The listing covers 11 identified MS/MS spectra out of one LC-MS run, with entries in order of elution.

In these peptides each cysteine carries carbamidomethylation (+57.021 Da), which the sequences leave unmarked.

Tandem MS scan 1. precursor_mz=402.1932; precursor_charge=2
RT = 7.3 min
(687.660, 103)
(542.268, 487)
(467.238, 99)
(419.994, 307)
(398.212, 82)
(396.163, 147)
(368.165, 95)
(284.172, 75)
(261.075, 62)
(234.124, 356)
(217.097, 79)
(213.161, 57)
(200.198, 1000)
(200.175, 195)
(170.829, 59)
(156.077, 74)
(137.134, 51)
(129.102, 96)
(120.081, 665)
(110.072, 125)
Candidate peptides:
  NFGSGGHK: 90%
Assigned peaks:
(687.660, 103) <unassigned>
(542.268, 487) <y6>
(467.238, 99) <y5-H2O>
(419.994, 307) <unassigned>
(398.212, 82) <y4>
(396.163, 147) <unassigned>
(368.165, 95) <unassigned>
(284.172, 75) <y2>
(261.075, 62) <unassigned>
(234.124, 356) <a2>
(217.097, 79) <unassigned>
(213.161, 57) <unassigned>
(200.198, 1000) <unassigned>
(200.175, 195) <unassigned>
(170.829, 59) <unassigned>
(156.077, 74) <unassigned>
(137.134, 51) <unassigned>
(129.102, 96) <y1-H2O>
(120.081, 665) <imm(F)>
(110.072, 125) <imm(H)>

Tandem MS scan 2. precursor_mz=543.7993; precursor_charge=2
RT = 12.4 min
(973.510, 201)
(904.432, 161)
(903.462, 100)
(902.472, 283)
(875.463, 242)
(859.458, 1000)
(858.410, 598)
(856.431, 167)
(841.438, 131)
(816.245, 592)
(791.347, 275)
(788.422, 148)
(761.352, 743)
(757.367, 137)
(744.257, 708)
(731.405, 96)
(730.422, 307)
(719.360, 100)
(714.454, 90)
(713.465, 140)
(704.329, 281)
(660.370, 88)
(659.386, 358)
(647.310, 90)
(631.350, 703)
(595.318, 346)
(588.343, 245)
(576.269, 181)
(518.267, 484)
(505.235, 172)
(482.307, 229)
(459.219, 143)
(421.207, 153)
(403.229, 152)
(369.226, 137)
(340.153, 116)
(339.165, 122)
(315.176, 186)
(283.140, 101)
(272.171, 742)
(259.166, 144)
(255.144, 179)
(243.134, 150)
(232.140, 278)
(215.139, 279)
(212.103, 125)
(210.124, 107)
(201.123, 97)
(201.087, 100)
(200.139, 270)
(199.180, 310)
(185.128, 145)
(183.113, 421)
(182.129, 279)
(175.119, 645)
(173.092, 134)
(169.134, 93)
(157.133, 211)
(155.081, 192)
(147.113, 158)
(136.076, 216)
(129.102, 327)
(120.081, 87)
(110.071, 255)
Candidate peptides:
  IANEATAQLR: 90%
Assigned peaks:
(973.510, 201) <y9>
(904.432, 161) <unassigned>
(903.462, 100) <unassigned>
(902.472, 283) <y8>
(875.463, 242) <unassigned>
(859.458, 1000) <unassigned>
(858.410, 598) <unassigned>
(856.431, 167) <unassigned>
(841.438, 131) <unassigned>
(816.245, 592) <unassigned>
(791.347, 275) <unassigned>
(788.422, 148) <y7>
(761.352, 743) <unassigned>
(757.367, 137) <unassigned>
(744.257, 708) <unassigned>
(731.405, 96) <unassigned>
(730.422, 307) <unassigned>
(719.360, 100) <unassigned>
(714.454, 90) <unassigned>
(713.465, 140) <unassigned>
(704.329, 281) <unassigned>
(660.370, 88) <unassigned>
(659.386, 358) <y6>
(647.310, 90) <unassigned>
(631.350, 703) <unassigned>
(595.318, 346) <unassigned>
(588.343, 245) <y5>
(576.269, 181) <unassigned>
(518.267, 484) <unassigned>
(505.235, 172) <unassigned>
(482.307, 229) <unassigned>
(459.219, 143) <unassigned>
(421.207, 153) <unassigned>
(403.229, 152) <unassigned>
(369.226, 137) <unassigned>
(340.153, 116) <unassigned>
(339.165, 122) <unassigned>
(315.176, 186) <unassigned>
(283.140, 101) <unassigned>
(272.171, 742) <unassigned>
(259.166, 144) <unassigned>
(255.144, 179) <unassigned>
(243.134, 150) <unassigned>
(232.140, 278) <unassigned>
(215.139, 279) <unassigned>
(212.103, 125) <unassigned>
(210.124, 107) <unassigned>
(201.123, 97) <unassigned>
(201.087, 100) <unassigned>
(200.139, 270) <unassigned>
(199.180, 310) <unassigned>
(185.128, 145) <b2>
(183.113, 421) <unassigned>
(182.129, 279) <unassigned>
(175.119, 645) <y1>
(173.092, 134) <unassigned>
(169.134, 93) <unassigned>
(157.133, 211) <a2>
(155.081, 192) <unassigned>
(147.113, 158) <unassigned>
(136.076, 216) <unassigned>
(129.102, 327) <unassigned>
(120.081, 87) <unassigned>
(110.071, 255) <unassigned>

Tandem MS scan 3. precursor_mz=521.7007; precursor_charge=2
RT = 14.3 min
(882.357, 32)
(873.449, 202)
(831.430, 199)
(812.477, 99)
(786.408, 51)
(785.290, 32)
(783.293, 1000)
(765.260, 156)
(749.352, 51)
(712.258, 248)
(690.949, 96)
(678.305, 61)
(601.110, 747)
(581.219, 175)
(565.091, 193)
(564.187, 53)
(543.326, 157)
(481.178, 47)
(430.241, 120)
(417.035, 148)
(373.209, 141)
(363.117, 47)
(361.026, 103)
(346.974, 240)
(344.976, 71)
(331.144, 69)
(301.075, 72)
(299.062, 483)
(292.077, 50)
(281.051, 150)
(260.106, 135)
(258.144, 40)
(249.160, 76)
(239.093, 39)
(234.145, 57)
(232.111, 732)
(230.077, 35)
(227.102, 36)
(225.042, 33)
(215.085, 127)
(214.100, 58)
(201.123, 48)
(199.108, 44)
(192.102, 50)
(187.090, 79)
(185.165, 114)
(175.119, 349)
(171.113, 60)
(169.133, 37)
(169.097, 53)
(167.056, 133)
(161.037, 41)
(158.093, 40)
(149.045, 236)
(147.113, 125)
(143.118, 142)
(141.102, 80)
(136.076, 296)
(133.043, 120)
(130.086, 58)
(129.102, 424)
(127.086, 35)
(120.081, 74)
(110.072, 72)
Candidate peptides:
  CVAMCMDR: 99%
Assigned peaks:
(882.357, 32) <y7>
(873.449, 202) <unassigned>
(831.430, 199) <unassigned>
(812.477, 99) <unassigned>
(786.408, 51) <unassigned>
(785.290, 32) <unassigned>
(783.293, 1000) <y6>
(765.260, 156) <unassigned>
(749.352, 51) <unassigned>
(712.258, 248) <y5>
(690.949, 96) <unassigned>
(678.305, 61) <unassigned>
(601.110, 747) <unassigned>
(581.219, 175) <y4>
(565.091, 193) <unassigned>
(564.187, 53) <y4-NH3>
(543.326, 157) <unassigned>
(481.178, 47) <unassigned>
(430.241, 120) <unassigned>
(417.035, 148) <unassigned>
(373.209, 141) <unassigned>
(363.117, 47) <int(AMC)>
(361.026, 103) <unassigned>
(346.974, 240) <unassigned>
(344.976, 71) <unassigned>
(331.144, 69) <b3>
(301.075, 72) <unassigned>
(299.062, 483) <unassigned>
(292.077, 50) <unassigned>
(281.051, 150) <unassigned>
(260.106, 135) <b2>
(258.144, 40) <unassigned>
(249.160, 76) <unassigned>
(239.093, 39) <unassigned>
(234.145, 57) <unassigned>
(232.111, 732) <a2>
(230.077, 35) <unassigned>
(227.102, 36) <unassigned>
(225.042, 33) <unassigned>
(215.085, 127) <unassigned>
(214.100, 58) <unassigned>
(201.123, 48) <unassigned>
(199.108, 44) <unassigned>
(192.102, 50) <unassigned>
(187.090, 79) <unassigned>
(185.165, 114) <unassigned>
(175.119, 349) <y1>
(171.113, 60) <unassigned>
(169.133, 37) <unassigned>
(169.097, 53) <unassigned>
(167.056, 133) <unassigned>
(161.037, 41) <unassigned>
(158.093, 40) <y1-NH3>
(149.045, 236) <unassigned>
(147.113, 125) <unassigned>
(143.118, 142) <unassigned>
(141.102, 80) <unassigned>
(136.076, 296) <unassigned>
(133.043, 120) <a1>
(130.086, 58) <unassigned>
(129.102, 424) <unassigned>
(127.086, 35) <unassigned>
(120.081, 74) <unassigned>
(110.072, 72) <unassigned>
Another precursor seems to contribute: AVSGADLPSAR (2+, m/z 522.28): b2 171.113, b3 258.144, y4 430.241, y5 543.326, y8 786.408, y9 873.449

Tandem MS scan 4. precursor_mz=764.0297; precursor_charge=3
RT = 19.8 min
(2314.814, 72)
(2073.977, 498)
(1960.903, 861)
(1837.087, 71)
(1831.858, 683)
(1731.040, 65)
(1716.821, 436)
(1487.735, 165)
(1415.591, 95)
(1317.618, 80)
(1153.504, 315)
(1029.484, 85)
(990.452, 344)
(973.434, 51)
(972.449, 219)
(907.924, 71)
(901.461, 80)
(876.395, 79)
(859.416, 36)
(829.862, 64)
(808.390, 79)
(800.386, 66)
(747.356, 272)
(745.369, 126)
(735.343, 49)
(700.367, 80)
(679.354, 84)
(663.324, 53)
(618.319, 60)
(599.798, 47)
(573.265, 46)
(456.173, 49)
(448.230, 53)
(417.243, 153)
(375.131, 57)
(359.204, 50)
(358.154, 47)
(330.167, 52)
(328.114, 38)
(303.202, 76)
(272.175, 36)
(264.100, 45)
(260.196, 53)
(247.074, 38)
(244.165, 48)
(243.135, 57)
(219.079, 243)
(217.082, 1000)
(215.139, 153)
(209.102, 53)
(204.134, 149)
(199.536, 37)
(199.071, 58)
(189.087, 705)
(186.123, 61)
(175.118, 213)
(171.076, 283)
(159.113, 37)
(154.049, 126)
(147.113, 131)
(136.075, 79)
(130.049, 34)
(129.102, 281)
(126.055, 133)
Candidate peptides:
  SEIEDTQAVDREEENKNVGK: 99%
Assigned peaks:
(2314.814, 72) <unassigned>
(2073.977, 498) <y18>
(1960.903, 861) <y17>
(1837.087, 71) <unassigned>
(1831.858, 683) <y16>
(1731.040, 65) <unassigned>
(1716.821, 436) <y15>
(1487.735, 165) <y13>
(1415.591, 95) <unassigned>
(1317.618, 80) <y11>
(1153.504, 315) <unassigned>
(1029.484, 85) <y9-NH3>
(990.452, 344) <unassigned>
(973.434, 51) <b9>
(972.449, 219) <y17-NH3^2+>
(907.924, 71) <y16-NH3^2+>
(901.461, 80) <unassigned>
(876.395, 79) <unassigned>
(859.416, 36) <unassigned>
(829.862, 64) <unassigned>
(808.390, 79) <y14^2+>
(800.386, 66) <unassigned>
(747.356, 272) <unassigned>
(745.369, 126) <unassigned>
(735.343, 49) <unassigned>
(700.367, 80) <unassigned>
(679.354, 84) <unassigned>
(663.324, 53) <unassigned>
(618.319, 60) <unassigned>
(599.798, 47) <unassigned>
(573.265, 46) <unassigned>
(456.173, 49) <unassigned>
(448.230, 53) <unassigned>
(417.243, 153) <y4>
(375.131, 57) <unassigned>
(359.204, 50) <unassigned>
(358.154, 47) <unassigned>
(330.167, 52) <b3>
(328.114, 38) <unassigned>
(303.202, 76) <y3>
(272.175, 36) <unassigned>
(264.100, 45) <unassigned>
(260.196, 53) <unassigned>
(247.074, 38) <unassigned>
(244.165, 48) <unassigned>
(243.135, 57) <unassigned>
(219.079, 243) <unassigned>
(217.082, 1000) <b2>
(215.139, 153) <unassigned>
(209.102, 53) <unassigned>
(204.134, 149) <y2>
(199.536, 37) <unassigned>
(199.071, 58) <b2-H2O>
(189.087, 705) <a2>
(186.123, 61) <y2-H2O>
(175.118, 213) <unassigned>
(171.076, 283) <unassigned>
(159.113, 37) <unassigned>
(154.049, 126) <unassigned>
(147.113, 131) <y1>
(136.075, 79) <unassigned>
(130.049, 34) <unassigned>
(129.102, 281) <y1-H2O>
(126.055, 133) <unassigned>

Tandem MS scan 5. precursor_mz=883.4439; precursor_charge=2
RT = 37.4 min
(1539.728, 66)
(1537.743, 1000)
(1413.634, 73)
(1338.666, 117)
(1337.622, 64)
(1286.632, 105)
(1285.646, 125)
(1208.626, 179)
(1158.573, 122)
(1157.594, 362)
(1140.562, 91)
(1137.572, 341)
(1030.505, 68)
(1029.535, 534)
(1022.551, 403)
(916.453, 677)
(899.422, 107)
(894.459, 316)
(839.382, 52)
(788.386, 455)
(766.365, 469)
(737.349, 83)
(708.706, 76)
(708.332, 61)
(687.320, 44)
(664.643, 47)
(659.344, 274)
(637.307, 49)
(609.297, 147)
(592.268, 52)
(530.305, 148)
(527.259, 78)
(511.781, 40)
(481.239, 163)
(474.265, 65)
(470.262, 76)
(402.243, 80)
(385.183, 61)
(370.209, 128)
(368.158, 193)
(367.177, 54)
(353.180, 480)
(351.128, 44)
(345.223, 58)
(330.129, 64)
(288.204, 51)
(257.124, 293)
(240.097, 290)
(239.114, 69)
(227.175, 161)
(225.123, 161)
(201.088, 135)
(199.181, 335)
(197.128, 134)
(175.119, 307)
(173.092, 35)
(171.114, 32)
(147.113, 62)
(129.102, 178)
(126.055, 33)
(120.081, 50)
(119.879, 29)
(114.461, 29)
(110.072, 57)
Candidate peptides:
  (-17.03)-QIQQQQLQEEQNLR: 99%
Assigned peaks:
(1539.728, 66) <unassigned>
(1537.743, 1000) <unassigned>
(1413.634, 73) <unassigned>
(1338.666, 117) <unassigned>
(1337.622, 64) <unassigned>
(1286.632, 105) <unassigned>
(1285.646, 125) <y10>
(1208.626, 179) <unassigned>
(1158.573, 122) <unassigned>
(1157.594, 362) <y9>
(1140.562, 91) <y9-NH3>
(1137.572, 341) <unassigned>
(1030.505, 68) <unassigned>
(1029.535, 534) <y8>
(1022.551, 403) <unassigned>
(916.453, 677) <y7>
(899.422, 107) <y7-NH3>
(894.459, 316) <unassigned>
(839.382, 52) <unassigned>
(788.386, 455) <y6>
(766.365, 469) <unassigned>
(737.349, 83) <b6>
(708.706, 76) <unassigned>
(708.332, 61) <unassigned>
(687.320, 44) <unassigned>
(664.643, 47) <unassigned>
(659.344, 274) <y5>
(637.307, 49) <unassigned>
(609.297, 147) <b5>
(592.268, 52) <b5-NH3>
(530.305, 148) <y4>
(527.259, 78) <unassigned>
(511.781, 40) <unassigned>
(481.239, 163) <b4>
(474.265, 65) <unassigned>
(470.262, 76) <unassigned>
(402.243, 80) <y3>
(385.183, 61) <int(QQQ)>
(370.209, 128) <int(IQQ)>
(368.158, 193) <unassigned>
(367.177, 54) <unassigned>
(353.180, 480) <b3>
(351.128, 44) <unassigned>
(345.223, 58) <unassigned>
(330.129, 64) <unassigned>
(288.204, 51) <y2>
(257.124, 293) <int(QQ)>
(240.097, 290) <unassigned>
(239.114, 69) <unassigned>
(227.175, 161) <unassigned>
(225.123, 161) <b2>
(201.088, 135) <unassigned>
(199.181, 335) <unassigned>
(197.128, 134) <a2>
(175.119, 307) <y1>
(173.092, 35) <unassigned>
(171.114, 32) <unassigned>
(147.113, 62) <unassigned>
(129.102, 178) <unassigned>
(126.055, 33) <unassigned>
(120.081, 50) <unassigned>
(119.879, 29) <unassigned>
(114.461, 29) <unassigned>
(110.072, 57) <unassigned>
Another precursor seems to contribute: LIAEEADKKYEEVAR (2+, m/z 882.46): b2 227.175, y3 345.223, y4 474.265, y10 1208.626, y13 1537.743

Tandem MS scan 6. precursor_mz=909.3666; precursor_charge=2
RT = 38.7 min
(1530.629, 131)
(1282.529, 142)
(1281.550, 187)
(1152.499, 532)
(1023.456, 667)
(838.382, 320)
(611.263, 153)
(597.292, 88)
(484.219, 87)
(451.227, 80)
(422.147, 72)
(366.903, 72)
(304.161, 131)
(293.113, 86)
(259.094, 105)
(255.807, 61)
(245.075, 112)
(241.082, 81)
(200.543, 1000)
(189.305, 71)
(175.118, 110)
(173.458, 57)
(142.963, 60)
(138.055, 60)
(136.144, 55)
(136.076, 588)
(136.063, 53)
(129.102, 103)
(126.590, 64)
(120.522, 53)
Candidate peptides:
  EDYEEEGQNLCFER: 99%
Assigned peaks:
(1530.629, 131) <unassigned>
(1282.529, 142) <unassigned>
(1281.550, 187) <y10>
(1152.499, 532) <y9>
(1023.456, 667) <y8>
(838.382, 320) <y6>
(611.263, 153) <y4>
(597.292, 88) <unassigned>
(484.219, 87) <unassigned>
(451.227, 80) <y3>
(422.147, 72) <unassigned>
(366.903, 72) <unassigned>
(304.161, 131) <y2>
(293.113, 86) <int(YE)>
(259.094, 105) <unassigned>
(255.807, 61) <unassigned>
(245.075, 112) <b2>
(241.082, 81) <unassigned>
(200.543, 1000) <unassigned>
(189.305, 71) <unassigned>
(175.118, 110) <y1>
(173.458, 57) <unassigned>
(142.963, 60) <unassigned>
(138.055, 60) <unassigned>
(136.144, 55) <unassigned>
(136.076, 588) <imm(Y)>
(136.063, 53) <unassigned>
(129.102, 103) <unassigned>
(126.590, 64) <unassigned>
(120.522, 53) <unassigned>

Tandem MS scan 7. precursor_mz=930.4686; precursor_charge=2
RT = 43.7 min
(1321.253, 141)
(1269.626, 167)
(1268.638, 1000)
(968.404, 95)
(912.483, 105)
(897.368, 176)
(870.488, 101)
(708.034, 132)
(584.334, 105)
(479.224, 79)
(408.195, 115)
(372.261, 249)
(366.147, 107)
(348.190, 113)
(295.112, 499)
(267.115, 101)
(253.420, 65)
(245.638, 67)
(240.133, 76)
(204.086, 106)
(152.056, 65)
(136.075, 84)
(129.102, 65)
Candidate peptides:
  YMILAPAAMANEPDPKK: 90%
Assigned peaks:
(1321.253, 141) <unassigned>
(1269.626, 167) <unassigned>
(1268.638, 1000) <y12>
(968.404, 95) <unassigned>
(912.483, 105) <unassigned>
(897.368, 176) <unassigned>
(870.488, 101) <unassigned>
(708.034, 132) <unassigned>
(584.334, 105) <y5>
(479.224, 79) <unassigned>
(408.195, 115) <b3>
(372.261, 249) <y3>
(366.147, 107) <unassigned>
(348.190, 113) <unassigned>
(295.112, 499) <b2>
(267.115, 101) <a2>
(253.420, 65) <unassigned>
(245.638, 67) <unassigned>
(240.133, 76) <int(APA)>
(204.086, 106) <unassigned>
(152.056, 65) <unassigned>
(136.075, 84) <imm(Y)>
(129.102, 65) <y1-H2O>

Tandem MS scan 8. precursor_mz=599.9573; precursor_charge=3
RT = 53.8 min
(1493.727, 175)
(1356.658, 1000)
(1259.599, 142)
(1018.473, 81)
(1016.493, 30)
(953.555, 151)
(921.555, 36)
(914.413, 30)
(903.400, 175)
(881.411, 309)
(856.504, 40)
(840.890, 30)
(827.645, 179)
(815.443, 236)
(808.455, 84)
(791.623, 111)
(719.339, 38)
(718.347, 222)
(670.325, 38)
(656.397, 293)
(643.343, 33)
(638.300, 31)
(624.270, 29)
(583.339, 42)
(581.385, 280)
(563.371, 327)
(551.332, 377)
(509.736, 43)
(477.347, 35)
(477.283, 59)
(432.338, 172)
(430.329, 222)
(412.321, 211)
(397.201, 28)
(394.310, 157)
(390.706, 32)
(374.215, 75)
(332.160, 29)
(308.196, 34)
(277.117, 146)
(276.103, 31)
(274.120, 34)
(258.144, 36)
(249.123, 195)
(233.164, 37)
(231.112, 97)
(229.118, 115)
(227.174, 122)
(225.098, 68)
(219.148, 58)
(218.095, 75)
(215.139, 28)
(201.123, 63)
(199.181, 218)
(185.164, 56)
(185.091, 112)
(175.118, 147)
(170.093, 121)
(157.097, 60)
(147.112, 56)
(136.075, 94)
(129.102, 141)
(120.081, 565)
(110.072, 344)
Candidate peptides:
  EFFVGLSHYTNEAGAR: 90%
Assigned peaks:
(1493.727, 175) <unassigned>
(1356.658, 1000) <y13-H2O>
(1259.599, 142) <unassigned>
(1018.473, 81) <y9>
(1016.493, 30) <unassigned>
(953.555, 151) <unassigned>
(921.555, 36) <unassigned>
(914.413, 30) <unassigned>
(903.400, 175) <unassigned>
(881.411, 309) <y8>
(856.504, 40) <unassigned>
(840.890, 30) <unassigned>
(827.645, 179) <unassigned>
(815.443, 236) <unassigned>
(808.455, 84) <unassigned>
(791.623, 111) <unassigned>
(719.339, 38) <unassigned>
(718.347, 222) <y7>
(670.325, 38) <unassigned>
(656.397, 293) <unassigned>
(643.343, 33) <unassigned>
(638.300, 31) <y12^2+>
(624.270, 29) <unassigned>
(583.339, 42) <unassigned>
(581.385, 280) <unassigned>
(563.371, 327) <unassigned>
(551.332, 377) <unassigned>
(509.736, 43) <y9^2+>
(477.347, 35) <unassigned>
(477.283, 59) <unassigned>
(432.338, 172) <unassigned>
(430.329, 222) <unassigned>
(412.321, 211) <unassigned>
(397.201, 28) <unassigned>
(394.310, 157) <unassigned>
(390.706, 32) <unassigned>
(374.215, 75) <y4>
(332.160, 29) <unassigned>
(308.196, 34) <unassigned>
(277.117, 146) <b2>
(276.103, 31) <unassigned>
(274.120, 34) <unassigned>
(258.144, 36) <int(GLS)>
(249.123, 195) <a2>
(233.164, 37) <unassigned>
(231.112, 97) <unassigned>
(229.118, 115) <unassigned>
(227.174, 122) <unassigned>
(225.098, 68) <unassigned>
(219.148, 58) <unassigned>
(218.095, 75) <unassigned>
(215.139, 28) <unassigned>
(201.123, 63) <unassigned>
(199.181, 218) <unassigned>
(185.164, 56) <unassigned>
(185.091, 112) <unassigned>
(175.118, 147) <y1>
(170.093, 121) <unassigned>
(157.097, 60) <unassigned>
(147.112, 56) <unassigned>
(136.075, 94) <imm(Y)>
(129.102, 141) <unassigned>
(120.081, 565) <imm(F)>
(110.072, 344) <imm(H)>

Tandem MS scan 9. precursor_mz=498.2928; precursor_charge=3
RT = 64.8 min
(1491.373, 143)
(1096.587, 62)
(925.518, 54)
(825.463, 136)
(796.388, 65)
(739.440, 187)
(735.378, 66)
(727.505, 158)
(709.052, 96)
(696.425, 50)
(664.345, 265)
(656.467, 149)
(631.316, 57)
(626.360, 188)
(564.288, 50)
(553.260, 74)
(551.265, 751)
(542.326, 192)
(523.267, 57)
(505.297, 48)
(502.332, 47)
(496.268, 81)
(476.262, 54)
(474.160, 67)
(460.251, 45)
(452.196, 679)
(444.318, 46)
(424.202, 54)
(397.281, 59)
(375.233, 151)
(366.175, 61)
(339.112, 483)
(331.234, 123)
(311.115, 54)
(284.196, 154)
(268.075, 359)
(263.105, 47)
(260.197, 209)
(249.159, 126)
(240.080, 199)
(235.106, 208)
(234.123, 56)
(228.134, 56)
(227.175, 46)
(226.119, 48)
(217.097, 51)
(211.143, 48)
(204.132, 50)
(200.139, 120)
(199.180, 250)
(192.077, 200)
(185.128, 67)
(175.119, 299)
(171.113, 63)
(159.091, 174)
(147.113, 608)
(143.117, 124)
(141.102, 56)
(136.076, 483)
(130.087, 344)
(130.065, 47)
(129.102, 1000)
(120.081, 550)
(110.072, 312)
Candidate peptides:
  ILGIGNWIEPPKR: 90%
Assigned peaks:
(1491.373, 143) <unassigned>
(1096.587, 62) <y9>
(925.518, 54) <y7>
(825.463, 136) <unassigned>
(796.388, 65) <unassigned>
(739.440, 187) <y6>
(735.378, 66) <unassigned>
(727.505, 158) <unassigned>
(709.052, 96) <unassigned>
(696.425, 50) <unassigned>
(664.345, 265) <unassigned>
(656.467, 149) <unassigned>
(631.316, 57) <unassigned>
(626.360, 188) <y5>
(564.288, 50) <unassigned>
(553.260, 74) <unassigned>
(551.265, 751) <unassigned>
(542.326, 192) <unassigned>
(523.267, 57) <unassigned>
(505.297, 48) <unassigned>
(502.332, 47) <unassigned>
(496.268, 81) <unassigned>
(476.262, 54) <unassigned>
(474.160, 67) <unassigned>
(460.251, 45) <unassigned>
(452.196, 679) <unassigned>
(444.318, 46) <unassigned>
(424.202, 54) <unassigned>
(397.281, 59) <b4>
(375.233, 151) <unassigned>
(366.175, 61) <unassigned>
(339.112, 483) <unassigned>
(331.234, 123) <unassigned>
(311.115, 54) <unassigned>
(284.196, 154) <b3>
(268.075, 359) <unassigned>
(263.105, 47) <unassigned>
(260.197, 209) <unassigned>
(249.159, 126) <y4^2+>
(240.080, 199) <unassigned>
(235.106, 208) <unassigned>
(234.123, 56) <unassigned>
(228.134, 56) <unassigned>
(227.175, 46) <b2>
(226.119, 48) <unassigned>
(217.097, 51) <unassigned>
(211.143, 48) <unassigned>
(204.132, 50) <unassigned>
(200.139, 120) <unassigned>
(199.180, 250) <a2>
(192.077, 200) <unassigned>
(185.128, 67) <unassigned>
(175.119, 299) <y1>
(171.113, 63) <unassigned>
(159.091, 174) <imm(W)>
(147.113, 608) <unassigned>
(143.117, 124) <unassigned>
(141.102, 56) <unassigned>
(136.076, 483) <unassigned>
(130.087, 344) <unassigned>
(130.065, 47) <unassigned>
(129.102, 1000) <unassigned>
(120.081, 550) <unassigned>
(110.072, 312) <unassigned>

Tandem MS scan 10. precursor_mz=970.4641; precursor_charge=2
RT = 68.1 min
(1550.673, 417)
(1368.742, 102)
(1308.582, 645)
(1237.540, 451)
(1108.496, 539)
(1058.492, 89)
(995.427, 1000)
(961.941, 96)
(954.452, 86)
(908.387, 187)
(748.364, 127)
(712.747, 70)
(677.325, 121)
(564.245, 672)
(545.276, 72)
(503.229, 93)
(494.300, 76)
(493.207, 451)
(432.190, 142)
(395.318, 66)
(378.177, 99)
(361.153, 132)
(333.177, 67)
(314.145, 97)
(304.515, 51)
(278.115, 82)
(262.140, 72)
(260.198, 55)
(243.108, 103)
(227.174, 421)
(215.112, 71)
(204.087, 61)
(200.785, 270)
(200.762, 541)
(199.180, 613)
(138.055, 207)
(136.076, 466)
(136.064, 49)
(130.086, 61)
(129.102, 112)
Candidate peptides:
  ILYGGGAAEISCALACADK: 99%
Assigned peaks:
(1550.673, 417) <y16>
(1368.742, 102) <unassigned>
(1308.582, 645) <y12>
(1237.540, 451) <y11>
(1108.496, 539) <y10>
(1058.492, 89) <unassigned>
(995.427, 1000) <y9>
(961.941, 96) <precursor-NH3^2+>
(954.452, 86) <unassigned>
(908.387, 187) <y8>
(748.364, 127) <y7>
(712.747, 70) <unassigned>
(677.325, 121) <y6>
(564.245, 672) <y5>
(545.276, 72) <unassigned>
(503.229, 93) <unassigned>
(494.300, 76) <unassigned>
(493.207, 451) <y4>
(432.190, 142) <int(ISCA)>
(395.318, 66) <unassigned>
(378.177, 99) <unassigned>
(361.153, 132) <int(ISC)>
(333.177, 67) <y3>
(314.145, 97) <unassigned>
(304.515, 51) <unassigned>
(278.115, 82) <unassigned>
(262.140, 72) <y2>
(260.198, 55) <unassigned>
(243.108, 103) <int(GGGA)>
(227.174, 421) <b2>
(215.112, 71) <unassigned>
(204.087, 61) <unassigned>
(200.785, 270) <unassigned>
(200.762, 541) <unassigned>
(199.180, 613) <a2>
(138.055, 207) <unassigned>
(136.076, 466) <imm(Y)>
(136.064, 49) <unassigned>
(130.086, 61) <y1-NH3>
(129.102, 112) <y1-H2O>

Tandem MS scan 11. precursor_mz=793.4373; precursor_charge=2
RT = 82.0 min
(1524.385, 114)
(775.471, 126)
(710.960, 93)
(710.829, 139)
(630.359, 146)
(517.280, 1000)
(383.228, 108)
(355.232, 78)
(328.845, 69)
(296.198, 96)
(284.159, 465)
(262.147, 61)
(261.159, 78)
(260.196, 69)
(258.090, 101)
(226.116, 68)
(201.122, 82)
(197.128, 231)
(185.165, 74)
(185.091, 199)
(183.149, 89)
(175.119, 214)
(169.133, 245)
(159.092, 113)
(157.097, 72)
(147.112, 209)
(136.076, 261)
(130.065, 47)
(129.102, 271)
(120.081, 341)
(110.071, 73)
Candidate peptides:
  SPVVMESIILPCLK: 99%
Assigned peaks:
(1524.385, 114) <unassigned>
(775.471, 126) <unassigned>
(710.960, 93) <unassigned>
(710.829, 139) <unassigned>
(630.359, 146) <y5>
(517.280, 1000) <y4>
(383.228, 108) <b4>
(355.232, 78) <a4>
(328.845, 69) <unassigned>
(296.198, 96) <int(PVV)>
(284.159, 465) <b3>
(262.147, 61) <unassigned>
(261.159, 78) <unassigned>
(260.196, 69) <y2>
(258.090, 101) <int(PC)>
(226.116, 68) <unassigned>
(201.122, 82) <int(SI)>
(197.128, 231) <int(PV)>
(185.165, 74) <unassigned>
(185.091, 199) <b2>
(183.149, 89) <unassigned>
(175.119, 214) <unassigned>
(169.133, 245) <int(PV-CO)>
(159.092, 113) <unassigned>
(157.097, 72) <a2>
(147.112, 209) <y1>
(136.076, 261) <unassigned>
(130.065, 47) <unassigned>
(129.102, 271) <y1-H2O>
(120.081, 341) <unassigned>
(110.071, 73) <unassigned>

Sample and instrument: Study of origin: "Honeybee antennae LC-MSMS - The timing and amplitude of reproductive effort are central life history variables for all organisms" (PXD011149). This sample is of Apis mellifera origin. Nurse bee antennae homogenized in liquid nitrogen, urea/thiourea/CHAPS lysis, trypsin digestion, high pH reversed-phase fractionation into 7 fractions; nano-LC-MS/MS on Q Exactive HF with EASY-nLC 1200; label-free quantification in PEAKS. The digest was prepared with trypsin.